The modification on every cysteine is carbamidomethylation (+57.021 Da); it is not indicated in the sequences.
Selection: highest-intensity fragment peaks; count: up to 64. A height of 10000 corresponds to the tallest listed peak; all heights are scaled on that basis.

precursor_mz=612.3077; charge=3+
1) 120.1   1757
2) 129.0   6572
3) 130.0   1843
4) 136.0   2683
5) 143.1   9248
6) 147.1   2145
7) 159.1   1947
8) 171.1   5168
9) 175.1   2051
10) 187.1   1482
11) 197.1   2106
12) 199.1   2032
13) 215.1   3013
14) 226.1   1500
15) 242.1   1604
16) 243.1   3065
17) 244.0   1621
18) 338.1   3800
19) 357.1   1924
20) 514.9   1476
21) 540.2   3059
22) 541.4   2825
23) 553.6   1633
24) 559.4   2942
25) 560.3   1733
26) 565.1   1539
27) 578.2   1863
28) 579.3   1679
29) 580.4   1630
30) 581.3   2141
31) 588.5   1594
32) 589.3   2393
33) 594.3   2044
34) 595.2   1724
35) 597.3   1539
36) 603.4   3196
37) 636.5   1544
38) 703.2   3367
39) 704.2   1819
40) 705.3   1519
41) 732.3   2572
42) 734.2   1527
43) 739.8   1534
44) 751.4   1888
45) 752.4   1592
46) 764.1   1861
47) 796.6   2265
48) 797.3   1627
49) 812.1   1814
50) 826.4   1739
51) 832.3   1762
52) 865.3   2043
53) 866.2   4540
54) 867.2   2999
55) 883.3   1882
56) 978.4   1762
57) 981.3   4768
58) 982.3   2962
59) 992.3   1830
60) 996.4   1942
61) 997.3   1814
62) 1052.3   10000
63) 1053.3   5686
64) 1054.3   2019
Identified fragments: y1 +R (175.1) | y6 (578.2) | y9 +TGE (865.3) | y10 +I (978.4) | y14(2+) (732.3) | b2 +EL (243.1) | b10(2+) (565.1) | a2 (215.1)
Best hit: ELEEDIKITGESGTASR (confidence 0.98)
Calculated mass: 1833.8956 Da
From protein: F-actin-capping protein subunit alpha (A0A913WUY5)
Location: 256-272
Neutral mass: 1833.901 Da
Residues whose order the peaks leave open: E1-L2, E4-K7, T9-G10, S12-S16

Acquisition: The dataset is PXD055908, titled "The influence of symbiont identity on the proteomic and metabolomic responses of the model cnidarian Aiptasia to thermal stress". Sample species: Exaiptasia diaphana. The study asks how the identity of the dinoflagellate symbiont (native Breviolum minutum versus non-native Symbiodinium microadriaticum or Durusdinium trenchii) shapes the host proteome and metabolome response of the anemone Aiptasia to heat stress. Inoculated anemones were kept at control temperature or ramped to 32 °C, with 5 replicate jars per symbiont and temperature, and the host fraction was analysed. Conditions of this sample: material: host tissue fraction (symbionts removed). Cleavage enzyme: trypsin. Instrument and fragmentation method: Orbitrap Fusion Lumos, HCD. Fragment masses are of low resolution, good to about 0.5 m/z.